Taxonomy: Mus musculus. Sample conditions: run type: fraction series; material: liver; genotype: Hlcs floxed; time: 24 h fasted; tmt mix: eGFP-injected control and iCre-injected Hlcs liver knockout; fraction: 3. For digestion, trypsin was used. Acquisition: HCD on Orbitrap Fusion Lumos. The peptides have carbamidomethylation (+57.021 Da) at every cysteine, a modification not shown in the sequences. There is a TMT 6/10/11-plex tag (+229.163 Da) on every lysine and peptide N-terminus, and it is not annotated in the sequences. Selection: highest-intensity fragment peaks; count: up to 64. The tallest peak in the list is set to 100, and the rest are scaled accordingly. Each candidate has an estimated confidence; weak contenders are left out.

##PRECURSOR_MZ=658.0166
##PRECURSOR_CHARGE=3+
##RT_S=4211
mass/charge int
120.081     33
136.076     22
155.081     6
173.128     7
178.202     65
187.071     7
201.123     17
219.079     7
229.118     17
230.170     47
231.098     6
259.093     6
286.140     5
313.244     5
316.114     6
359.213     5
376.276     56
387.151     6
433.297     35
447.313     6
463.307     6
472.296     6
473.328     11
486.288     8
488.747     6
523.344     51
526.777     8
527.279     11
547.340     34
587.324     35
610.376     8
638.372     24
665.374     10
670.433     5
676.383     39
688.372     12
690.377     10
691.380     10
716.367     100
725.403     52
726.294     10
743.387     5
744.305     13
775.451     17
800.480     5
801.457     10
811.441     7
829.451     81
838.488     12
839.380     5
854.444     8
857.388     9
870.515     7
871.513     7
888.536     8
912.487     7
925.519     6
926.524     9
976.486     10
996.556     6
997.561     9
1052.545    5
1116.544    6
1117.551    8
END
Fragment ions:
- 376.276: y1+ +K
- 523.344: y2+ +F
- 638.372: y3+ +D
- 725.403: y4+ +S
- 838.488: y5+ +L
- 925.519: y6+ +S
- 996.556: y7+ +A
- 359.213: b1+ +E
- 472.296: b2+ +L
- 587.324: b3+ +D
- 716.367: b4+ +E
- 829.451: b5+ +L
- 976.486: b6+ +M(ox)
- 811.441: b5-H2O+
- 912.487: b6-CH4SO+
- 1116.544: b8-H2O+
- 688.372: a4+
- 801.457: a5+
- 173.128: internal-SL-CO
- 201.123: internal-SL
- 219.079: internal-M(ox)A
- 229.118: internal-LD
- 120.081: imm F
- 230.170: tag ion
- 1117.551: b8-H2O+ M+1
First choice: ELDELM(ox)ASLSDFK, 99%
PTMs: oxidation on M6 | Elemental formula: C81[13C]8H144N16[15N]2O29S | Monoisotopic mass: 1971.0276 Da | Share of listed intensity explained: 58% | Bond coverage: 12 of 12 | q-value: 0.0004 | Source protein: Paxillin (Pxn, Q8VI36) | Residues: 265-277 | Precursor neutral mass: 1971.028 Da | Residues whose order the peaks leave open: none